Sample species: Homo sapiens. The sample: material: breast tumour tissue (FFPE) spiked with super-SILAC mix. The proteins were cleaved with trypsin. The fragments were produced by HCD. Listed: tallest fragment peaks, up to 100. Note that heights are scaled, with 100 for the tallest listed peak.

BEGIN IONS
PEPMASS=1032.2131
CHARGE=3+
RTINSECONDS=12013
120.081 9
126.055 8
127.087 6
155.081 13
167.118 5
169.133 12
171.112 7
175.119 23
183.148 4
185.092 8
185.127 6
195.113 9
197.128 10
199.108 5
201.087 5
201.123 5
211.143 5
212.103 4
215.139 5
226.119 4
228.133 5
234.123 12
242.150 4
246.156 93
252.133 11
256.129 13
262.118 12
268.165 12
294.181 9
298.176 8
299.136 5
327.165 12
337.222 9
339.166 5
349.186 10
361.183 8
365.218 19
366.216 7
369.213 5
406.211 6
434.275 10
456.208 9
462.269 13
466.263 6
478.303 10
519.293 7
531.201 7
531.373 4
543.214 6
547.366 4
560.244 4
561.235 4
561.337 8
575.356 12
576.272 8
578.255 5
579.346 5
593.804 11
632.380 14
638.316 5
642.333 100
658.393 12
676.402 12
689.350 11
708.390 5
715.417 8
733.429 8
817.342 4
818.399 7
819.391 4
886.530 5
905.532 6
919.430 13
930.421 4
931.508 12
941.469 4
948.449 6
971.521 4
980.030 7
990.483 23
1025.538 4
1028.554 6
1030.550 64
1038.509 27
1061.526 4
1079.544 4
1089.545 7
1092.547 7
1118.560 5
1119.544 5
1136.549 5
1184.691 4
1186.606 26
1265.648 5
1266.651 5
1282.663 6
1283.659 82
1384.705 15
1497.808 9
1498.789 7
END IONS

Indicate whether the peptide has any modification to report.
Yes, deamidation on N29.

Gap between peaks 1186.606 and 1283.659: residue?
Subtraction gives 97.053, which matches the residue mass of proline (P) (97.053).

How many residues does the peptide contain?
It contains 31 residues.

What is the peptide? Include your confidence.
NFSGTASTSLLGPPPGLLTPPVATELSQN[+0.9840]AR
Posterior probability: 98%
Other candidates: none in contention

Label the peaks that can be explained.
y(12)++ = 642.333, y(2)+ = 246.156, y(12)+ = 1283.659, y(11)+ = 1186.606, y(1)+ = 175.119, y(9)+ = 990.483, internal-LGPP = 365.218, y(13)+ = 1384.705, internal-PPPGL = 462.269, internal-GP = 155.081, internal-PPPGLL = 575.356, b(2)+ = 262.118, y(18)++ = 931.508, a(2)+ = 234.123, internal-PV-CO = 169.133, internal-LGP = 268.165, y(6)+ = 689.350, y(11)++ = 593.804, internal-GPP = 252.133, internal-PV = 197.128, internal-PPGLL = 478.303, internal-GPPP = 349.186, internal-PPV = 294.181, imm(F) = 120.081, internal-PP = 195.113, y(3)+ = 361.183, y(5)+ = 576.272, internal-LG = 171.112, y(10)+ = 1089.545, y(19)++ = 980.030, y(7)+ = 818.399, b(10)-H2O+ = 948.449, internal-PPVAT = 466.263, internal-GP-CO = 127.087, internal-PPGLLT = 579.346, internal-PVAT = 369.213, b(6)+ = 578.255, b(12)+ = 1136.549, internal-TP = 199.108, internal-SL = 201.123, y(12)-H2O+ iso1 = 1266.651, internal-LT = 215.139, y(12)-H2O+ = 1265.648, internal-PP-CO = 167.118, b(6)-H2O+ = 560.244, b(6)-NH3+ = 561.235, y(19)-NH3++ = 971.521, b(11)+ = 1079.544, b(11)-H2O+ = 1061.526

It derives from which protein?
Cell cycle and apoptosis regulator protein 2 (CCAR2, Q8N163), residues 17 to 47.

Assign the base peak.
m/z 642.333: y(12)++, the last 12 residues (PPVATELSQNAR), charge 2+.

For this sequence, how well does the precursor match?
The mass error is +6.2 ppm, as the calculated m/z is 1032.2067.

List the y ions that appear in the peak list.
y1, y2, y3, y5, y6, y7, y9, y10, y11, y12, y13, y18 and y19.